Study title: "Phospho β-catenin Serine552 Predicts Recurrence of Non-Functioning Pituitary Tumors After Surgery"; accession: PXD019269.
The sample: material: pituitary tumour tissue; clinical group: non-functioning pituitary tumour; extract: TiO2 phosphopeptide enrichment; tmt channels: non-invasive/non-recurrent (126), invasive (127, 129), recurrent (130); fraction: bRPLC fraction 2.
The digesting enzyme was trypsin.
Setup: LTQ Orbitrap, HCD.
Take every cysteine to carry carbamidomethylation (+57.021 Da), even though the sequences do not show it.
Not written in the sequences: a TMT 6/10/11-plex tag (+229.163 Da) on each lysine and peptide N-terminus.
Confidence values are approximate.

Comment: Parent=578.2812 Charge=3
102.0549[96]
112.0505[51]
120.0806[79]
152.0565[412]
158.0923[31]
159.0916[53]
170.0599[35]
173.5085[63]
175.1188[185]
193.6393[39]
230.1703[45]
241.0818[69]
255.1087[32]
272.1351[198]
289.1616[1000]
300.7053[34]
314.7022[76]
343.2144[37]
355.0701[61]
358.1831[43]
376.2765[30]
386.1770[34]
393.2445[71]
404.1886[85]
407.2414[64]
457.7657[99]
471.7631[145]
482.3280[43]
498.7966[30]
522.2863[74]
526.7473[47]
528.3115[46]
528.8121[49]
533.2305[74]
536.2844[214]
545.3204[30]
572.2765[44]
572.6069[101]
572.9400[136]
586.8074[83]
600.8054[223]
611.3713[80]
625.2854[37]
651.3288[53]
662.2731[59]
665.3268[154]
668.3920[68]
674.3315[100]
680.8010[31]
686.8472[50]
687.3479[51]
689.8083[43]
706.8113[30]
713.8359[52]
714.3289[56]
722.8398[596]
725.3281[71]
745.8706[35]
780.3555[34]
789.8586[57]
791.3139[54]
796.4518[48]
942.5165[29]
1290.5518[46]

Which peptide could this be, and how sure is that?
RLEGQEEEEDNR
Certainty: very high

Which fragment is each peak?
* 102.0549 = immonium E
* 158.0923 = y1-NH3
* 175.1188 = y1
* 193.6393 = b1^2
* 230.1703 = tag ion
* 272.1351 = y2-NH3
* 289.1616 = y2
* 314.7022 = b3^2
* 343.2144 = b4^2
* 386.1770 = y3-H2O
* 404.1886 = y3
* 407.2414 = b5^2
* 471.7631 = b6^2
* 482.3280 = b2-NH3
* 533.2305 = y4
* 536.2844 = b7^2
* 572.2765 = p-H2O^3
* 572.6069 = p-NH3^3
* 572.9400 = p-NH3^3 13C
* 600.8054 = b8^2
* 611.3713 = b3-NH3
* 662.2731 = y5
* 665.3268 = b9^2
* 668.3920 = b4-NH3
* 713.8359 = b10-H2O^2
* 714.3289 = b10-NH3^2
* 722.8398 = b10^2
* 791.3139 = y6
* 796.4518 = b5-NH3
* 942.5165 = b6